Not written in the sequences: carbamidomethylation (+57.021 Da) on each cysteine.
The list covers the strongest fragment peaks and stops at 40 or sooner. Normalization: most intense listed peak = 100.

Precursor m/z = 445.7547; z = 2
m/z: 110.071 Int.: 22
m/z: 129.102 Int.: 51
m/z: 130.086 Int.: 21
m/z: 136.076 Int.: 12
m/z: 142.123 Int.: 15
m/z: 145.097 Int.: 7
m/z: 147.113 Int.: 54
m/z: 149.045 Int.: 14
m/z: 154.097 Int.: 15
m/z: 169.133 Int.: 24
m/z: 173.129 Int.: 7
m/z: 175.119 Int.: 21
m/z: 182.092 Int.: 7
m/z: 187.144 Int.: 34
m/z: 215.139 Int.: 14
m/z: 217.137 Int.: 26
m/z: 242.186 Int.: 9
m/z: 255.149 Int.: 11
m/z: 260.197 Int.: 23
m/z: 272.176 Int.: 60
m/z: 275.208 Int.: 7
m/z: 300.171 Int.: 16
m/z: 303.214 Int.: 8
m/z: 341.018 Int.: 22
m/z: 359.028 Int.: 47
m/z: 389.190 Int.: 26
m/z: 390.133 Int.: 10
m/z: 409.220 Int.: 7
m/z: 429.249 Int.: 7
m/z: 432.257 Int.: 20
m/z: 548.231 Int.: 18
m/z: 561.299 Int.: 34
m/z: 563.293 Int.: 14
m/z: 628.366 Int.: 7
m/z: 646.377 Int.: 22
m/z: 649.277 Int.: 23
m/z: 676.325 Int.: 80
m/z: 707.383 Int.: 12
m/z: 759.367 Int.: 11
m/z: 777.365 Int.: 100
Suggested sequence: IMEELKK
Match confidence: 85%
Lower-ranked matches: something else, 15%
Modifications: none
Molecular formula: C39H71N9O12S
Monoisotopic mass: 889.4943 Da
Precursor mass error: +0.6 ppm
Precursor neutral mass: 889.495 Da
What each peak is: y1 = 147.113; y2 = 275.208; y5 = 646.377; y1-18 = 129.102; y1-17 = 130.086; y5-18 = 628.366; a2 = 217.137

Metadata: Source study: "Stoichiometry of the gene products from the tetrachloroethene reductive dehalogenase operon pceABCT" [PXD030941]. The origin of the sample is Dehalobacter restrictus. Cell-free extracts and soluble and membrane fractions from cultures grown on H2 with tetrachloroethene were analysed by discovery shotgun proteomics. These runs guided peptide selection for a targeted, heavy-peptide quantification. Proteins were proteolysed with trypsin. Peptides were fragmented with HCD and the spectra were recorded on Orbitrap Exploris 480.